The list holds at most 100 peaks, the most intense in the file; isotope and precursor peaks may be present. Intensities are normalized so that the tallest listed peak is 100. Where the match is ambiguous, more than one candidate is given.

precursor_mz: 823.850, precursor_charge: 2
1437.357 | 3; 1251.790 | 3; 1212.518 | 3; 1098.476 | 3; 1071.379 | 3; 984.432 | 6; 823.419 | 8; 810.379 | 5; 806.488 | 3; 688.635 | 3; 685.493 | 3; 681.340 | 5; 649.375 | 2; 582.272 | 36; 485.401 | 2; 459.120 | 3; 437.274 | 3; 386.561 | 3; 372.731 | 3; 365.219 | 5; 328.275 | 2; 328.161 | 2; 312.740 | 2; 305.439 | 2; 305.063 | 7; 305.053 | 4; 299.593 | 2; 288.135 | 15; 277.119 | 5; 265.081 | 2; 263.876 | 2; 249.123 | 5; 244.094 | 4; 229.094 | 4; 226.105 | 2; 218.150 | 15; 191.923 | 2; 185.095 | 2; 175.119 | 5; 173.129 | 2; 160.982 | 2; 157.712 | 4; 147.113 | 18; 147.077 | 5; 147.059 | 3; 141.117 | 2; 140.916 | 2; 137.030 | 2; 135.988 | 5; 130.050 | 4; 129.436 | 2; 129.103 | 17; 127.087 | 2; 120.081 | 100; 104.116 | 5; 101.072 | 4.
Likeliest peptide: ASFENNC[+71.0371]EVGC[+57.0215]FAK 90%
PTMs: propionamide on C7 and carbamidomethylation on C11
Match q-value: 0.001
From protein: Eukaryotic translation initiation factor 6 (Eif6, O55135)
Taxon: Mus musculus
Measured neutral mass: 1645.685 Da
Marked peaks:
immonium F	120.081
y1-H2O	129.103
y1	147.113
y2	218.150
int(NN)	229.094
int(EN)	244.094
int(FE-CO)	249.123
int(FE)	277.119
b3-H2O	288.135
y3	365.219
y5	582.272
y6	681.340
y7	810.379
y8	984.432
y9	1098.476
y10	1212.518

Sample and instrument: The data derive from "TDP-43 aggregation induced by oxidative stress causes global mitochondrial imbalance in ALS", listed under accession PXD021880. The sample was taken from Mus musculus. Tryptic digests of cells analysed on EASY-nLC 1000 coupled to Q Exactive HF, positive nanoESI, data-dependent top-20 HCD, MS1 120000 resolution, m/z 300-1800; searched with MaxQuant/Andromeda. Digest: trypsin. For these measurements the instrument was Q Exactive HF. Charge deconvolution was applied to those fragments whose charge was readable.